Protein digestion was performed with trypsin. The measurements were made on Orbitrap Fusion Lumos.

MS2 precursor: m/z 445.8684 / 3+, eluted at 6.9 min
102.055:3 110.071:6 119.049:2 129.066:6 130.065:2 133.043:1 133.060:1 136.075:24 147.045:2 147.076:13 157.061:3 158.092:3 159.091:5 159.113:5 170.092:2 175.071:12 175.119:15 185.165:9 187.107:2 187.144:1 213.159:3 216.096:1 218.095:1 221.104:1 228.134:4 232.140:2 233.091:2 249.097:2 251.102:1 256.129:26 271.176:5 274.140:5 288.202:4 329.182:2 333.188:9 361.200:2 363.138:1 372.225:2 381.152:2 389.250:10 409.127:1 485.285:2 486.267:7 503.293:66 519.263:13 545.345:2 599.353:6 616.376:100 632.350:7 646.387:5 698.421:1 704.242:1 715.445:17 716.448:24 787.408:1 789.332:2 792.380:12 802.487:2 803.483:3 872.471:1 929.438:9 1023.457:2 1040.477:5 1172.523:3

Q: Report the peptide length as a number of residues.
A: 10 amino acid residues.

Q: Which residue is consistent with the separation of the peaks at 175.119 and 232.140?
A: Gap: 57.021 | Match: glycine (G) | Residue mass: 57.021

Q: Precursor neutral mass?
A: First m/z − 1.00728, then × 3: 1334.583 Da.

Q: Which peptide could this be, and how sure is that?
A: YDQHC(cam)LWTGR (99%)

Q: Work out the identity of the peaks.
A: [(175.119, "y1"), (232.140, "y2"), (333.188, "y3"), (519.263, "y4"), (632.350, "y5"), (792.380, "y6"), (929.438, "y7"), (1172.523, "y9"), (704.242, "b5"), (158.092, "y1-NH3"), (1040.477, "y8-NH3"), (251.102, "a2"), (381.152, "internal DQH"), (110.071, "Imm-H"), (133.043, "Imm-C(cam)"), (136.075, "Imm-Y"), (159.091, "Imm-W")]